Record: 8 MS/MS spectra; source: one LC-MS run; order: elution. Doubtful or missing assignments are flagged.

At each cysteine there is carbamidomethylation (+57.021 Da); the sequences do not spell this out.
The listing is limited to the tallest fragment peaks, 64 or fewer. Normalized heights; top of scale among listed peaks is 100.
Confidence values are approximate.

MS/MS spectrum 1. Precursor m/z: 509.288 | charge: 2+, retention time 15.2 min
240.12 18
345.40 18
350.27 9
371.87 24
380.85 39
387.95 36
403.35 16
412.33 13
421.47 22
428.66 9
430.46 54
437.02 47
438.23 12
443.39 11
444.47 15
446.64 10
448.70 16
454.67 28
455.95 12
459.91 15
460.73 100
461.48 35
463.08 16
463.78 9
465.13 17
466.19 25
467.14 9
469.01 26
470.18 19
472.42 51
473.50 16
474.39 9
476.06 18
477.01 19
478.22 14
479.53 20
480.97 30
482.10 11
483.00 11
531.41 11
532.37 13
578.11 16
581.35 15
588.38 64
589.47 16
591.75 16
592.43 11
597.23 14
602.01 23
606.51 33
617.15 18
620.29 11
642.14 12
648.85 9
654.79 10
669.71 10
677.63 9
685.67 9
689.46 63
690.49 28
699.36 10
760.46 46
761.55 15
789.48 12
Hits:
- GTVATGKVER	80%
- anything else	20%
Neutral mass: 1016.561 Da
Annotation: {"240.12": "b3-H2O", "345.40": "y6^2+", "380.85": "y7^2+", "403.35": "y3", "412.33": "b5-H2O", "430.46": "y8^2+ or b5", "480.97": "y9^2+", "531.41": "y4", "588.38": "y5", "589.47": "y5 iso1", "689.46": "y6", "690.49": "y6 iso1", "760.46": "y7", "761.55": "y7 iso1"}

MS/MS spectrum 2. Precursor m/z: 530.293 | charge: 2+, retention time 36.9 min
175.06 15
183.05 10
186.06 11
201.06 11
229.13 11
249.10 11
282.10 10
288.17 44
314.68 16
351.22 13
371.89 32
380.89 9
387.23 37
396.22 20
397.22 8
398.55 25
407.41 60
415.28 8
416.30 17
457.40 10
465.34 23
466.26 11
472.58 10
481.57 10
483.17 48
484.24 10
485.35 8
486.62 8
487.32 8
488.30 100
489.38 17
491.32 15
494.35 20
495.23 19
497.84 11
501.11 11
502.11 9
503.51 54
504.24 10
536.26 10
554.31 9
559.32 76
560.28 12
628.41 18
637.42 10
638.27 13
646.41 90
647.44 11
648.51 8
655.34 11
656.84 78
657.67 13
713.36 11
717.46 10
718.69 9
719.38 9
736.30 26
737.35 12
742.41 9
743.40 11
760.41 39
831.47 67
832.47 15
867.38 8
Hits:
- EVANSATVLR	99%
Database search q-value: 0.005 | Neutral mass: 1058.571 Da | Stretches of unproven order: E1-V2
Annotation: {"175.06": "y1", "201.06": "a2", "229.13": "b2", "282.10": "b3-H2O", "288.17": "y2", "380.89": "y7^2+", "387.23": "y3", "396.22": "b4-H2O", "416.30": "y8^2+", "483.17": "b5-H2O", "484.24": "b5-H2O iso1", "488.30": "y4", "489.38": "y4 iso1", "501.11": "b5", "554.31": "b6-H2O", "559.32": "y5", "560.28": "y5 iso1", "646.41": "y6", "647.44": "y6 iso1", "655.34": "b7-H2O", "742.41": "y7-H2O", "743.40": "y7-NH3", "760.41": "y7", "831.47": "y8", "832.47": "y8 iso1"}

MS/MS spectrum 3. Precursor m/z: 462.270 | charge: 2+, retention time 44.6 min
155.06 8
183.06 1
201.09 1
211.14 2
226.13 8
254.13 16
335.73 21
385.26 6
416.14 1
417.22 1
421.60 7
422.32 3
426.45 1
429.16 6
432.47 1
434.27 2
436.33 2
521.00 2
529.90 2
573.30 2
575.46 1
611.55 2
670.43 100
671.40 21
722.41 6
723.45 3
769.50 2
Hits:
- GPVPLPTSR	80%
- anything else	20%
Neutral mass: 922.525 Da
Annotation: {"155.06": "b2", "226.13": "a3", "254.13": "b3", "335.73": "y6^2+", "385.26": "y7^2+", "670.43": "y6", "671.40": "y6 iso1", "769.50": "y7"}

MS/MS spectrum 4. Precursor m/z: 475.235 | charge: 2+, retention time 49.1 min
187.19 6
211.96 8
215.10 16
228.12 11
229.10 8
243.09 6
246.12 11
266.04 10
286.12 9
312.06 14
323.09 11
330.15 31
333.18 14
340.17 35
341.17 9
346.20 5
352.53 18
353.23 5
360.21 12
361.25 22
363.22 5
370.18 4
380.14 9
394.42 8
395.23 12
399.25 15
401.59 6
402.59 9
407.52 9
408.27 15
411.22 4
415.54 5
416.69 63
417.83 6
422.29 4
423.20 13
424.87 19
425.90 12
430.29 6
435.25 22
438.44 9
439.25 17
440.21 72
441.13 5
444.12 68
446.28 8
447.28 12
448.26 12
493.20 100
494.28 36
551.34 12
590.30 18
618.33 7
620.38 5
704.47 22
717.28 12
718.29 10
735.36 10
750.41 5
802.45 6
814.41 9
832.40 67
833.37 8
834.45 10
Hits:
- ITDYPNQV	90%
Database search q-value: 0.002 | Taxon: Mesomycoplasma hyopneumoniae | Neutral mass: 948.455 Da | Stretches of unproven order: I1-T2
Annotation: {"187.19": "a2", "215.10": "b2", "228.12": "y2-H2O", "246.12": "y2", "330.15": "b3", "360.21": "y3", "440.21": "y4-NH3", "441.13": "y4-NH3 iso1", "493.20": "b4", "494.28": "b4 iso1", "590.30": "b5", "620.38": "y5", "704.47": "b6", "735.36": "y6", "814.41": "b7-H2O", "832.40": "b7", "833.37": "b7 iso1"}

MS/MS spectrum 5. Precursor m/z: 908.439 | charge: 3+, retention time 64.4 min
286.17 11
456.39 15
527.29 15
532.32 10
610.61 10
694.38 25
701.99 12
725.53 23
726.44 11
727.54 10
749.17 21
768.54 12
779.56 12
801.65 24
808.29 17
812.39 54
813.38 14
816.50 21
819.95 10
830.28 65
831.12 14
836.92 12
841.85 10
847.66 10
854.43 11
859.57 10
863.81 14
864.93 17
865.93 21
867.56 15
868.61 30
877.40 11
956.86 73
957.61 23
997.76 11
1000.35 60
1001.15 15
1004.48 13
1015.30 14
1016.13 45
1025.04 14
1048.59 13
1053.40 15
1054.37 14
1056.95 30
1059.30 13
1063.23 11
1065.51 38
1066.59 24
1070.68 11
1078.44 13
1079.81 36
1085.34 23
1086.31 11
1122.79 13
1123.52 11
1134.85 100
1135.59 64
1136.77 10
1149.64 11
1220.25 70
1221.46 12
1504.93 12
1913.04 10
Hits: not identified
Neutral mass: 2722.295 Da

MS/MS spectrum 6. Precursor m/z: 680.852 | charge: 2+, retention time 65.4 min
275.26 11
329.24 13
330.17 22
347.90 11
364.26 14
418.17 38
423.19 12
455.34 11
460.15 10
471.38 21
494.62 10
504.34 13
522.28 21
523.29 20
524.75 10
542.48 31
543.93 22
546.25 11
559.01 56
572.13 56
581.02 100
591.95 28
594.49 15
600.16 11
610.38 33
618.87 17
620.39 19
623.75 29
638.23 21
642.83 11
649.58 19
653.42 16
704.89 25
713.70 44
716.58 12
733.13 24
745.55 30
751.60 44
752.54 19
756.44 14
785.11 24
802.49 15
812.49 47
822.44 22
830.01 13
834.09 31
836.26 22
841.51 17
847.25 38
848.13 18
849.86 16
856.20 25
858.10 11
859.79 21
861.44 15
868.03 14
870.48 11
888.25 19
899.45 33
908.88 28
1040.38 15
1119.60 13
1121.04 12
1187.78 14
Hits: no reliable match
Neutral mass: 1359.689 Da

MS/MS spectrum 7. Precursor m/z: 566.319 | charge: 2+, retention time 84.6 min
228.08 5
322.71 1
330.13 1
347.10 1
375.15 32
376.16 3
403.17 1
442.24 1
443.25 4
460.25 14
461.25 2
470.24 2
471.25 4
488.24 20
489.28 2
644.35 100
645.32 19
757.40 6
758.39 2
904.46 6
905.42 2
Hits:
- LNFIPGPFAR	85%
- anything else	15%
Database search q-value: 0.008 | Taxon: Mesomycoplasma hyopneumoniae | Neutral mass: 1130.623 Da | Stretches of unproven order: L1-N2, P5-R10
Annotation: {"375.15": "b3", "460.25": "a4", "470.24": "b4-H2O", "471.25": "b4-NH3", "488.24": "b4", "489.28": "b4 iso1", "644.35": "y6", "645.32": "y6 iso1", "757.40": "y7", "758.39": "y7 iso1", "904.46": "y8", "905.42": "y8 iso1"}

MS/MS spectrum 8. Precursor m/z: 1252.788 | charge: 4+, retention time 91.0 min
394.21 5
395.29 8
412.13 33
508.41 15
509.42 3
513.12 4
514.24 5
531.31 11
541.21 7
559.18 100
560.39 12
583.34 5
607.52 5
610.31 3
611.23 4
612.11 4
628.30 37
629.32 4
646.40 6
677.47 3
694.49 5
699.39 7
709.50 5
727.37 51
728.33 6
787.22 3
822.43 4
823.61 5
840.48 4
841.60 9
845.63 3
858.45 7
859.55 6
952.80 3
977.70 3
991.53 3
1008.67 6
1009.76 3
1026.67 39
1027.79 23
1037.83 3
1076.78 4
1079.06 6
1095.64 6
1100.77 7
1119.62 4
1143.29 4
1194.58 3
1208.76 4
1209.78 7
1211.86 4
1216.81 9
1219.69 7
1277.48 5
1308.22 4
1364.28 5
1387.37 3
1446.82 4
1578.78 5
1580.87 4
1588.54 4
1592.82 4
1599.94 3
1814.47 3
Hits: unidentified
Neutral mass: 5007.123 Da

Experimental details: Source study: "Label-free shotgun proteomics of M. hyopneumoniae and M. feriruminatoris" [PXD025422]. Organisms in this study: Mesomycoplasma hyopneumoniae 232 and Mycoplasma feriruminatoris. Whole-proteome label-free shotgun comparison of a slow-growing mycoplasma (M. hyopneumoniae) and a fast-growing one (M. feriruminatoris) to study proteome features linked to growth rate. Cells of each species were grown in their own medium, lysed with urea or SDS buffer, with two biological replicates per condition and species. Recorded for this sample: strain: 232; material: cells; medium: Hayflick medium without glucose with 0.5% sodium pyruvate; time: 48 h growth. Digestion protease: trypsin. MS instrument: LTQ Orbitrap Velos | fragmentation: CID. Expect fragment mass errors of up to 0.5 m/z.